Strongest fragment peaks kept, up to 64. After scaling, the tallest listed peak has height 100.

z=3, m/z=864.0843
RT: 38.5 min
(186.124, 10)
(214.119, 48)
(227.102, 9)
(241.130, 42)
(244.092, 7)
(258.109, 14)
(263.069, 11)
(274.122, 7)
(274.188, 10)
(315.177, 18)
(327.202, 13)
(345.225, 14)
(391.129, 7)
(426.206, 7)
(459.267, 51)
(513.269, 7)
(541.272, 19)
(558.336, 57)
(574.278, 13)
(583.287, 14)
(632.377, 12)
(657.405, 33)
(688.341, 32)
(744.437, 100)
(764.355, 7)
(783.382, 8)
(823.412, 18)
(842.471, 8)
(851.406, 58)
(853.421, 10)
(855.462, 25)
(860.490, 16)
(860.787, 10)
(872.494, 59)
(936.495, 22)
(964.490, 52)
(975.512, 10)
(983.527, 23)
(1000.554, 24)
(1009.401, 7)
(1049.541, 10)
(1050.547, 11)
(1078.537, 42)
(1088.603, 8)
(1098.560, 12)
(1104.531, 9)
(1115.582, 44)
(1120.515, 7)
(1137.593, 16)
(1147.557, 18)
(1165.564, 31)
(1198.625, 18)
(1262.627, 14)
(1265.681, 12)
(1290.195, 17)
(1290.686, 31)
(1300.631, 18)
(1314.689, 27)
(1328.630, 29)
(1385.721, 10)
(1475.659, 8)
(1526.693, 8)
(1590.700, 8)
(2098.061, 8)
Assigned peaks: 274.19 [y(2) +VR]; 345.23 [y(3) +A]; 459.27 [y(4) +N]; 558.34 [y(5) +V]; 657.41 [y(6) +V]; 744.44 [y(7) +S]; 872.49 [y(8) +Q]; 1000.55 [y(9) +Q]; 1115.58 [y(10) +D]; 1262.63 [y(11) +M(+15.99)]; 315.18 [b(2) +(+57.02)-TR]; 541.27 [b(4) +PE]; 688.34 [b(5) +F]; 851.41 [b(6) +Y]; 426.21 [b(6)(2+)]; 964.49 [b(7) +L]; 1078.54 [b(8) +N]; 1165.56 [b(9) +S]; 583.29 [b(9)(2+)]; 1328.63 [b(10) +Y]; 1475.66 [b(11) +M(+15.99)]; 1590.70 [b(12) +D]; 855.46 [y(8)-17]; 983.53 [y(9)-17]; 1098.56 [y(10)-17]; 1198.63 [y(11)-64]; 1147.56 [b(9)-18]; 574.28 [b(9)-18(2+)]; 1526.69 [b(12)-64]; 823.41 [a(6)]; 936.50 [a(7)]; 1300.63 [a(10)]; 186.12 [internal VN-28]; 214.12 [internal VN]; 227.10 [internal PE]; 244.09 [internal DQ]; 263.07 [internal M(+15.99)D]; 391.13 [internal M(+15.99)DQ]
Call: (+57.02)-TRPEFYLNSYM(+15.99)DQQSVVNAVR - 60%
Precursor neutral mass: 2589.231 Da

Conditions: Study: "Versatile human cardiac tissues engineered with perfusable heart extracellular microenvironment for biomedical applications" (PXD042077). Sample: Sus scrofa domesticus. Decellularized porcine heart extracellular matrix (HEM) hydrogel, used as a scaffold for engineered human cardiac tissues, was profiled by bottom-up proteomics. The design tests reproducibility across production batches from one donor (A#1–A#3) and across different donor hearts (A, B, C). Sample conditions: material: decellularized heart extracellular matrix hydrogel. Protein digestion was performed with trypsin. Acquisition details: instrument Q Exactive HF, fragmentation HCD.